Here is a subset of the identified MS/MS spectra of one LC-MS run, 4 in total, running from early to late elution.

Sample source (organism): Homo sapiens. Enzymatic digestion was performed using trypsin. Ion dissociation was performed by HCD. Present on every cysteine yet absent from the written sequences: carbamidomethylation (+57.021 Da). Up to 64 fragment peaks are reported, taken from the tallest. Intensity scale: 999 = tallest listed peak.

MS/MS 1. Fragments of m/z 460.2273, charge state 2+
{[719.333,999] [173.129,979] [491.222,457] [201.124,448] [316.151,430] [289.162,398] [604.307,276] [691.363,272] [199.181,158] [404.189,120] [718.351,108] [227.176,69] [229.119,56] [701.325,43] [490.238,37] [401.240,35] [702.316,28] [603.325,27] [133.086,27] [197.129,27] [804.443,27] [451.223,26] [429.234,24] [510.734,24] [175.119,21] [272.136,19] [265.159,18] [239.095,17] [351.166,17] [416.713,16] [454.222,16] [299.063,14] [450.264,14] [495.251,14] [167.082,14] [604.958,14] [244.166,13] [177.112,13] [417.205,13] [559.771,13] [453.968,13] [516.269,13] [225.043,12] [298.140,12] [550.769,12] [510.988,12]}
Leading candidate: SLDLSN[+0.9840]NR
Estimated confidence: confident, 99%
Mods: deamidation on N6
From protein: Toll-like receptor 2 (TLR2, O60603)
Position in protein: 56-63
Species: Homo sapiens
Order not shown by the fragments: none
Peak labels: {"173.129": "a2", "175.119": "y1", "201.124": "b2", "229.119": "int. LD", "272.136": "y2-17", "289.162": "y2", "298.140": "b3-18", "316.151": "b3", "351.166": "y6-18^2+", "401.240": "a4", "404.189": "y3", "416.713": "y7^2+", "429.234": "b4", "451.223": "p-18^2+", "491.222": "y4", "516.269": "b5", "604.307": "y5", "701.325": "y6-18", "719.333": "y6"}

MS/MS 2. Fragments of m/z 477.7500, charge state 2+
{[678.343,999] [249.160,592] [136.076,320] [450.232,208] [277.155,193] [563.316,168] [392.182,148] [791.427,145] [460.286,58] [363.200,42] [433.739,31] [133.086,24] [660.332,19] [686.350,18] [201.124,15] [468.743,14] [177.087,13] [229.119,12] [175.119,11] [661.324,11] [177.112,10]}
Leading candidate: YLN[+0.9840]LSSTR
Estimated confidence: confident, 99%
Mods: deamidation on N3
From protein: Toll-like receptor 2 (TLR2, O60603)
Position in protein: 440-447
Species: Homo sapiens
Order not shown by the fragments: S6-T7
Peak labels: {"136.076": "imm. Y", "175.119": "y1", "201.124": "int. LS", "229.119": "int. LN[+0.9840]", "249.160": "a2", "277.155": "b2", "363.200": "y3", "392.182": "b3", "450.232": "y4", "468.743": "p-18^2+", "563.316": "y5", "660.332": "y6-18", "661.324": "b6-18", "678.343": "y6", "791.427": "y7"}

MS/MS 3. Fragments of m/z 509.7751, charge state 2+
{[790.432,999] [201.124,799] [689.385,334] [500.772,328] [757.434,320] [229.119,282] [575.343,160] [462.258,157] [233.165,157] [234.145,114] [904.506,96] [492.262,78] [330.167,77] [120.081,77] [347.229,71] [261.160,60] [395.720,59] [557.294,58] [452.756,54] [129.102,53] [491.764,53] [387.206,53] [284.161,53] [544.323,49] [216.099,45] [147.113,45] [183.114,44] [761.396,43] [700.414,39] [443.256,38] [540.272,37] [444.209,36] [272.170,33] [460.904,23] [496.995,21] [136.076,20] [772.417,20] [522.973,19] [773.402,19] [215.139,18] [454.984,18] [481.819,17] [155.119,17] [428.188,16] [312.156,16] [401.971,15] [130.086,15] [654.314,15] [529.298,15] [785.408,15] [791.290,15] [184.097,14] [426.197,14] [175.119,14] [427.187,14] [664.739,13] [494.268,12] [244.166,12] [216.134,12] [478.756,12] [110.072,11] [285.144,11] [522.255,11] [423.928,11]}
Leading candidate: N[+0.9840]LTNIDISK
Estimated confidence: confident, 99%
Mods: deamidation on N1
From protein: Toll-like receptor 2 (TLR2, O60603)
Position in protein: 414-422
Species: Homo sapiens
Order not shown by the fragments: N1-L2
Peak labels: {"129.102": "y1-18", "130.086": "y1-17", "147.113": "y1", "201.124": "a2", "215.139": "int. LT", "216.099": "int. TN", "216.134": "y2-18", "229.119": "b2", "234.145": "y2", "312.156": "b3-18", "330.167": "b3", "347.229": "y3", "387.206": "y7-17^2+", "395.720": "y7^2+", "426.197": "b4-18", "427.187": "b4-17", "443.256": "y8-18^2+", "444.209": "b4", "462.258": "y4", "500.772": "p-18^2+", "529.298": "a5", "540.272": "b5-17", "557.294": "b5", "575.343": "y5", "654.314": "b6-18", "689.385": "y6", "772.417": "y7-18", "773.402": "y7-17", "785.408": "b7", "790.432": "y7"}

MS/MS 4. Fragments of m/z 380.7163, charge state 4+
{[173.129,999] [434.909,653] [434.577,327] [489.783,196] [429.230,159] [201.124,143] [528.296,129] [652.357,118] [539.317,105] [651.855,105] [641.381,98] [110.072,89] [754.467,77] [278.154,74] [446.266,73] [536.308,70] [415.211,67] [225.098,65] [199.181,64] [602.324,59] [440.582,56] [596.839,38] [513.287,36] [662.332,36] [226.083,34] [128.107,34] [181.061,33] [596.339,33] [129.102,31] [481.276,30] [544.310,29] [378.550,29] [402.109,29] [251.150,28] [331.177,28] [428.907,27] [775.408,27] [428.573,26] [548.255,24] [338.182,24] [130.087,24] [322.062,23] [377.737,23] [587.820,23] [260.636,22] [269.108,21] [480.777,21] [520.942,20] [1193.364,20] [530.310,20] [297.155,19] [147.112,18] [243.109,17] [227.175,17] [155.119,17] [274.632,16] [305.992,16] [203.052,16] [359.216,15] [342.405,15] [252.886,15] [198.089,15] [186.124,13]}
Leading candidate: SIQNVSHLILHMK
Estimated confidence: confident, 99%
Mods: none
From protein: Toll-like receptor 2 (TLR2, O60603)
Position in protein: 196-208
Species: Homo sapiens
Order not shown by the fragments: S1-I2
Peak labels: {"110.072": "imm. H", "129.102": "y1-18", "130.087": "y1-17", "147.112": "y1", "173.129": "a2", "199.181": "int. LI-28", "201.124": "b2", "225.098": "int. SH", "227.175": "int. LI", "243.109": "int. QN", "251.150": "int. HL", "269.108": "int. HM", "278.154": "y2", "338.182": "int. SHL", "377.737": "y6^2+", "415.211": "y3", "440.582": "y11^3+", "446.266": "y7^2+", "480.777": "y8-18^2+", "489.783": "y8^2+", "528.296": "y4", "530.310": "y9-18^2+", "539.317": "y9^2+", "587.820": "y10-17^2+", "596.339": "y10^2+", "596.839": "y10^2+ isotope", "641.381": "y5", "651.855": "y11-17^2+", "652.357": "y11-17^2+ isotope", "754.467": "y6"}